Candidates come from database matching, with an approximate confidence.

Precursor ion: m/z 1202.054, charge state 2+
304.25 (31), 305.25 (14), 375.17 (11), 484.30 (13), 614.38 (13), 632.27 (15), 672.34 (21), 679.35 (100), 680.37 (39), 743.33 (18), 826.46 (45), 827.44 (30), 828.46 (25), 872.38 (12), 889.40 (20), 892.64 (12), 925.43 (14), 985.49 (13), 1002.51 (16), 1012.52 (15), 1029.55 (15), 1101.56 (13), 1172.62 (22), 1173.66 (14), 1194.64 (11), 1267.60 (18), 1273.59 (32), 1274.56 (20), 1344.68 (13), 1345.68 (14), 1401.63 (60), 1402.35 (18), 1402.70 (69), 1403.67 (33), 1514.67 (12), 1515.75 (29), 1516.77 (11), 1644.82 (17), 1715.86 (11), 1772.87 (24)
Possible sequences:
1. ATITNMGAEIGATC[+57.0215]SVFPYDER (confidence 99%)
PTMs: carbamidomethylation on C14
Chemical formula: C102H159N27O36S2
Monoisotopic mass: 2402.0882 Da
Matched intensity: 63%
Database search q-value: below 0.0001
Source protein: Aconitate hydratase (Nmar_1482, A9A4S4)
Residues: 250-271
Taxon: Nitrosopumilus maritimus
Order taken from the database: A1-M6, G7-E9, P18-D20, E21-R22
Peaks accounted for:
| m/z | ion |
|---|---|
| 304.25 | y2 |
| 484.30 | b5-NH3 |
| 614.38 | b6-H2O |
| 632.27 | b6 |
| 672.34 | b7-NH3 |
| 679.35 | y5 |
| 680.37 | y5 M+1 |
| 743.33 | b8-NH3 |
| 826.46 | y6 |
| 827.44 | y6 M+1 |
| 872.38 | b9-NH3 |
| 889.40 | b9 |
| 925.43 | y7 |
| 985.49 | b10-NH3 |
| 1002.51 | b10 |
| 1012.52 | y8 |
| 1172.62 | y9 |
| 1173.66 | y9 M+1 |
| 1273.59 | y10 |
| 1274.56 | y10 M+1 |
| 1344.68 | y11 |
| 1401.63 | y12 |
| 1514.67 | y13 |

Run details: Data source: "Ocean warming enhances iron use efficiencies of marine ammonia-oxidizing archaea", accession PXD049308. Derived from Nitrosopumilus maritimus SCM1. Mid-exponential cells; proteins extracted by modified bead-beating method, trypsin digested; LC-MS/MS on Dionex nanoLC coupled to Thermo Orbitrap Fusion. Conditions of this sample: strain: SCM1; material: whole cells; medium: trace metal clean medium with 1 mM ammonia. Proteins were subjected to digestion with trypsin. The experiment used Orbitrap Fusion as its mass spectrometer. The fragment scans are low resolution (about ±0.5 m/z).